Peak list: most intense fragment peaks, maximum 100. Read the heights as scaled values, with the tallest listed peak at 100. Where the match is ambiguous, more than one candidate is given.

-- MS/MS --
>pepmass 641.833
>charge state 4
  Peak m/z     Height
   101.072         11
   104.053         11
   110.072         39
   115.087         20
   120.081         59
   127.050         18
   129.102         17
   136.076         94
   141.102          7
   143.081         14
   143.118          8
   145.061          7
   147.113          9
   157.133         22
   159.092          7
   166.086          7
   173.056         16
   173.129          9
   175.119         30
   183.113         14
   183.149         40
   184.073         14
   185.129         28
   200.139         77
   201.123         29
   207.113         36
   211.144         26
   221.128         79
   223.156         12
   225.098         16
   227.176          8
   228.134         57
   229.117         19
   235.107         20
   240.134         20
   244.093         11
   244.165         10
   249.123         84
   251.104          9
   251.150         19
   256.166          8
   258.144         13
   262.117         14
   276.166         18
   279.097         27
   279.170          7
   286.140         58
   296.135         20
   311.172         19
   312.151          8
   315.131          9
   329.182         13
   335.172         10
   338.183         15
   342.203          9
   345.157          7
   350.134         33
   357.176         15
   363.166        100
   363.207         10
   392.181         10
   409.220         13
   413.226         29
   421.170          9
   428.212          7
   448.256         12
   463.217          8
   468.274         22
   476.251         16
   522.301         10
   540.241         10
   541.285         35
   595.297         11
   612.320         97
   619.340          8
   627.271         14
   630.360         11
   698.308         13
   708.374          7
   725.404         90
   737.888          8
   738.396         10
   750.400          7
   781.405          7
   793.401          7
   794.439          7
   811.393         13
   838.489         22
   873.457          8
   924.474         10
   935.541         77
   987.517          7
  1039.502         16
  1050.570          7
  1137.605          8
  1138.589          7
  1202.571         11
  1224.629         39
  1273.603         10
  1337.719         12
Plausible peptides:
#1 GDLAAYDLLASHISSDPLLAQHTR | 0.99
Modifications: none
Calculated mass: 2563.3031 Da
Bond coverage: 20 of 23
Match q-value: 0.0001
Protein match: Proteasome regulatory particle subunit (rpn-9, Q7S4V3)
Location: 248-271
Protein's organism: Neurospora crassa
Measured neutral mass: 2563.303 Da
Explained peaks:
Imm-Q 101.072
Imm-H 110.072
Imm-Y 136.076
a2 145.061
b2 173.056
y1 175.119
y3^2+ 207.113
int(LAA) 256.166
a3 258.144
y2 276.166
b3 286.140
int(ASH) 296.135
a4 329.182
int(SHI) 338.183
int(DLL) 342.203
int(AYD) 350.134
b4 357.176
y6^2+ 363.207
int(YDL) 392.181
int(LASH) 409.220
y3 413.226
int(AAYD) 421.170
b5 428.212
int(AYDL) 463.217
y8^2+ 468.274
y4 541.285
y5-NH3 595.297
y5 612.320
y6-NH3 708.374
y6 725.404
y13^2+ 737.888
y13^2+ isotope 738.396
y14^2+ 781.405
y7 838.489
y16^2+ 873.457
y8 935.541
y18^2+ 987.517
y9 1050.570
y10 1137.605
y11 1224.629
y12 1337.719

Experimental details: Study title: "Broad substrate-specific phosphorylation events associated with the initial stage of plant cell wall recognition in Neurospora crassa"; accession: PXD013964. Organism(s): Neurospora crassa. Sample conditions: strain: FGSC 2489; genotype: wild type; medium: Vogel's salts, pre-grown on 2% sucrose; treatment: glucomannodextrins; dose: 2 mM; time: 2 minute. Proteolysis: trypsin. Source instrument: Q Exactive.